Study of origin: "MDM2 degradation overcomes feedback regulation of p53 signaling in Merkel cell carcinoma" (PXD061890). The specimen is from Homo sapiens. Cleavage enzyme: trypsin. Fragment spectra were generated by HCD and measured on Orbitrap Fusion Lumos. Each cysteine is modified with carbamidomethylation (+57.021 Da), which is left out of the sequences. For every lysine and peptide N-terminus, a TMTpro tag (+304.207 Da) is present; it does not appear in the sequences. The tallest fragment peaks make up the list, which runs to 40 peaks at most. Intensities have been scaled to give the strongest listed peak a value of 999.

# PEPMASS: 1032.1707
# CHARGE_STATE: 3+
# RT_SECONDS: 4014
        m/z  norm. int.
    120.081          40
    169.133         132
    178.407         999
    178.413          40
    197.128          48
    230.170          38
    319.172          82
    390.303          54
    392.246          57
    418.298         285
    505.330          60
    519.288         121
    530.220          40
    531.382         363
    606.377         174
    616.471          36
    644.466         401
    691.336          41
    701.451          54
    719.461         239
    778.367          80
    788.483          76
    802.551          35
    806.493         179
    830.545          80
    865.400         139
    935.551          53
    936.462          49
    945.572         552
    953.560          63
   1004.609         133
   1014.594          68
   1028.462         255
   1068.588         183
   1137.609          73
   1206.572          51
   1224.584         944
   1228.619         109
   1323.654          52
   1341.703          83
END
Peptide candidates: {"SLTISFDCLNDSNVPVYSSGDTVSGR": "99%"}
Modifications: only the fixed ones; Precursor error: +0.6 ppm; Explained intensity: 51%; From protein: Arrestin domain-containing protein 3 (ARRDC3, Q96B67); Location: 8-33; Organism: Homo sapiens; Observed mass: 3093.490 Da; Residues the ladder does not order: N10-N13, P15-V16, G20-D21, T22-V23, S24-R26
Fragment matches: 120.08 = imm F, 169.13 = internal-VP-CO, 197.13 = internal-VP, 319.17 = y(3), 392.25 = b(1), 505.33 = b(2), 519.29 = y(5), 606.38 = b(3), 691.34 = y(7), 701.45 = b(4)-H2O, 719.46 = b(4), 778.37 = y(8), 788.48 = b(5)-H2O, 806.49 = b(5), 865.40 = y(9), 935.55 = b(6)-H2O, 953.56 = b(6), 1028.46 = y(10), 1068.59 = b(7), 1206.57 = y(12)-H2O, 1224.58 = y(12), 1228.62 = b(8), 1323.65 = y(13), 1341.70 = b(9)